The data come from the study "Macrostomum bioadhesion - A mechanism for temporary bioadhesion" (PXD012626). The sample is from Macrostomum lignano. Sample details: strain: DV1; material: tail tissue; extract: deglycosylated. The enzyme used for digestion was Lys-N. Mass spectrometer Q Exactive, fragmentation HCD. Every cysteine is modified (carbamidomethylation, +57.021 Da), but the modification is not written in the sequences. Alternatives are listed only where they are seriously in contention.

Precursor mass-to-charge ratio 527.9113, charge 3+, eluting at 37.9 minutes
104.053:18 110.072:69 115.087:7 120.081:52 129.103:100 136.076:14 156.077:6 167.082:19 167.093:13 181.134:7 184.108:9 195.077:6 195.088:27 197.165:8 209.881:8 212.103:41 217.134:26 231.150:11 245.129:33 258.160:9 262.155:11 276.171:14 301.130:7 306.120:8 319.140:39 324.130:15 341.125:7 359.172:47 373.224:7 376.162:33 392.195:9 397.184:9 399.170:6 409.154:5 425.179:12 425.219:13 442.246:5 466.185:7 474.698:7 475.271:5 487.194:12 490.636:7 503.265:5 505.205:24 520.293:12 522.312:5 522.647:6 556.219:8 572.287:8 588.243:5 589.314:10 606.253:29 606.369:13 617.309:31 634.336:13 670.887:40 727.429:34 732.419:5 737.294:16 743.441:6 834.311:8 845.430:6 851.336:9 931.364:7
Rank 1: KFPFNPNMTEGHY (confidence 0.99)
Chemical formula: C73H100N18O20S
Error: +2.4 ppm
Bonds covered: 10 of 12
Order taken from the database: K1-F2, H12-Y13
Assigned peaks: y2 = 319.140, y3 = 376.162, y4 = 505.205, y5 = 606.253, y6 = 737.294, y7 = 851.336, y8++ = 474.698, b2 = 276.171, b3 = 373.224, b4 = 520.293, b5 = 634.336, b7 = 845.430, y2-H2O = 301.130, y4-H2O = 487.194, y5-H2O = 588.243, y7-NH3 = 834.311, y8-NH3 = 931.364, y8-NH3++ = 466.185, b2-H2O = 258.160, b4-NH3 = 503.265, b5-NH3 = 617.309, internal GH-CO = 167.093, internal NP-CO = 184.108, internal GH = 195.088, internal NP = 212.103, internal FP-CO = 217.134, internal FP = 245.129, internal EGH-H2O = 306.120, internal EGH = 324.130, internal PFN = 359.172, internal FPF = 392.195, internal TEGH = 425.179, imm M = 104.053, imm H = 110.072, imm F = 120.081, imm Y = 136.076